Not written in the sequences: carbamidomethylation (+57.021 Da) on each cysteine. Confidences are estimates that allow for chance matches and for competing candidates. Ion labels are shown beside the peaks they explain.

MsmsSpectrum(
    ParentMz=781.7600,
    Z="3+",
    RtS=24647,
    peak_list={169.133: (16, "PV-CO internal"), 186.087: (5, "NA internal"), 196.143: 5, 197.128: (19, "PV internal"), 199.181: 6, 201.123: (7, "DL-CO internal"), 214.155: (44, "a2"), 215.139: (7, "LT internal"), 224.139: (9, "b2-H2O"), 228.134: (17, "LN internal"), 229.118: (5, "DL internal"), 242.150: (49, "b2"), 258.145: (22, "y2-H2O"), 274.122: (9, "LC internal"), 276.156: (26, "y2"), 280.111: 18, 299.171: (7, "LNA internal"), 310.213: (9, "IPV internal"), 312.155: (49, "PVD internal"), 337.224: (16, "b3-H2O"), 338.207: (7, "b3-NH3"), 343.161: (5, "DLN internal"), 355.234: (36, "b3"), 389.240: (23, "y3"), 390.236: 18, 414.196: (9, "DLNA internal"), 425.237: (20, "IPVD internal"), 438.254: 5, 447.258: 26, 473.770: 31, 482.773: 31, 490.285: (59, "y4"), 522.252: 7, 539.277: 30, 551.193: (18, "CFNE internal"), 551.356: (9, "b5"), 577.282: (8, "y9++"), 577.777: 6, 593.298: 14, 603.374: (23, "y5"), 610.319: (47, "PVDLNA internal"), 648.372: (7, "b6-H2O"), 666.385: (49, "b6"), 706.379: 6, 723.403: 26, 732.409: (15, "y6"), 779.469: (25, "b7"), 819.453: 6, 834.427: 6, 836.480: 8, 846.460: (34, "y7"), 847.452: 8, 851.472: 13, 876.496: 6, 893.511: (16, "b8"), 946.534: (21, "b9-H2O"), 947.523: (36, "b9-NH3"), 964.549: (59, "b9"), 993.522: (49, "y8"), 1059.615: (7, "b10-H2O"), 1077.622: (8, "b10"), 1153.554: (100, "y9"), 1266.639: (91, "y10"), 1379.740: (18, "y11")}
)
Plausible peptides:
* QIIPVDLNAILCFNELTLEK [99%]
Calculated mass: 2342.2556 Da
Share of listed intensity explained: 80%
Protein match: Trehalase (TRIADDRAFT_64009, B3RZE8)
Neutral mass: 2342.258 Da

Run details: The sample originates from Trichoplax sp. H2. Recorded for this sample: material: whole animals. Proteolysis: trypsin. Which instrument and fragmentation? Q Exactive and HCD.